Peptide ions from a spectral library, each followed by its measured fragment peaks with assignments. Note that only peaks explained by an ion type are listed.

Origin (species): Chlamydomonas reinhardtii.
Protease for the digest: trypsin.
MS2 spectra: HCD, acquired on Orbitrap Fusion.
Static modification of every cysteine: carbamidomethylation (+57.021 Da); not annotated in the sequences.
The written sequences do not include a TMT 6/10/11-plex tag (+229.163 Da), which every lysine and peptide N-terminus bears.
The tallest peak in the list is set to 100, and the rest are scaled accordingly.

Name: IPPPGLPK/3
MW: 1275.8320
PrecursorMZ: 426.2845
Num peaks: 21
155.081 2 PG internal
195.113 3 PP internal
230.171 16 tag ion
237.168 42 y(2)^2
252.134 7 PPG internal
268.166 2 PGL internal
315.259 8 a(1)
343.254 54 b(1)
349.187 39 PPPG internal
365.218 3 PPGL internal
376.276 40 y(1)
440.308 9 b(2)
462.271 9 PPPGL internal
473.329 100 y(2)
586.413 1 y(3)
643.435 4 y(4)
663.439 2 a(5)
691.435 32 b(5)
740.488 4 y(5)
776.527 3 a(6)
804.518 3 b(6)
Assignment confidence: 0.99

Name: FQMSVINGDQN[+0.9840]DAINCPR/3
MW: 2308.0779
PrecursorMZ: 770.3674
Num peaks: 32
101.071 7 Imm-Q
172.071 7 NG internal
175.119 12 y(1)
230.171 17 tag ion
255.144 7 y(2)-NH3
272.171 13 y(2)
377.237 10 b(1)
415.173 4 y(3)-NH3
432.202 16 y(3)
505.297 21 b(2)
529.220 7 y(4)-NH3
535.737 6 y(9)-H2O^2
546.246 39 y(4)
636.339 24 b(3)
659.331 20 y(5)
695.370 8 a(4)
705.362 32 b(4)-H2O
723.371 64 b(4)
730.369 47 y(6)
794.445 22 a(5)
804.431 22 b(5)-H2O
822.439 100 b(5)
845.390 32 y(7)
935.521 40 b(6)
960.421 57 y(8)
1049.563 14 b(7)
1071.451 18 y(9)-NH3
1088.476 19 y(9)
1106.576 6 b(8)
1221.614 11 b(9)
1260.528 13 y(11)
1374.562 14 y(12)
Assignment confidence: 0.99